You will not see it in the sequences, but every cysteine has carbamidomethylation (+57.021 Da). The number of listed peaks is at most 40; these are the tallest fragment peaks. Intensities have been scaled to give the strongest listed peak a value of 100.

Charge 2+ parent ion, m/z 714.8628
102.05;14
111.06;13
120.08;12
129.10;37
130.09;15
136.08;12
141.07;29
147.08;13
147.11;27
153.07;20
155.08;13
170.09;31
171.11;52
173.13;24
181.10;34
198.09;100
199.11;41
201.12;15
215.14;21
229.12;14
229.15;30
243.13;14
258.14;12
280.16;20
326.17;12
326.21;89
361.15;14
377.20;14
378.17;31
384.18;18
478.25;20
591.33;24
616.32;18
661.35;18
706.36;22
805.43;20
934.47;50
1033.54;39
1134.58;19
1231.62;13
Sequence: [Delta:H(2)C(2)]-GNPTVEVDLTTEK (80%)
Measured neutral mass: 1427.711 Da
Peak identities: {"198.09": "b_2", "171.11": "internal-PT-CO", "934.47": "y_8", "199.11": "internal-PT", "1033.54": "y_9", "129.10": "y_1-H2O", "181.10": "internal-PT-H2O", "170.09": "a_2", "378.17": "b_4-H2O", "147.11": "y_1", "591.33": "y_5", "173.13": "internal-TV-CO", "706.36": "y_6", "215.14": "internal-LT", "805.43": "y_7", "478.25": "y_4", "1134.58": "y_10", "616.32": "y_11 2+", "130.09": "y_1-NH3", "201.12": "internal-TV", "229.12": "internal-VE", "377.20": "y_3", "102.05": "E immonium", "1231.62": "y_11", "258.14": "y_2-H2O"}

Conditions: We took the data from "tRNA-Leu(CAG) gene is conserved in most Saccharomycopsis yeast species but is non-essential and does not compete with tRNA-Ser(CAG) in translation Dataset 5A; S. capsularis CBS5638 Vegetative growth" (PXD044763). The sample derives from Saccharomycopsis capsularis. Cells scraped from YPD agar; Preomics iST lysis, LysC/trypsin digestion, with or without iST column fractionation; C18 nanoLC (60 or 180 min gradient) on Q Exactive, data-dependent top-12 HCD. Sample details: strain: CBS5638; material: cells; time: 3 days (vegetative growth); medium: YPD agar. The protease used was trypsin. MS2 spectra: HCD, acquired on Q Exactive.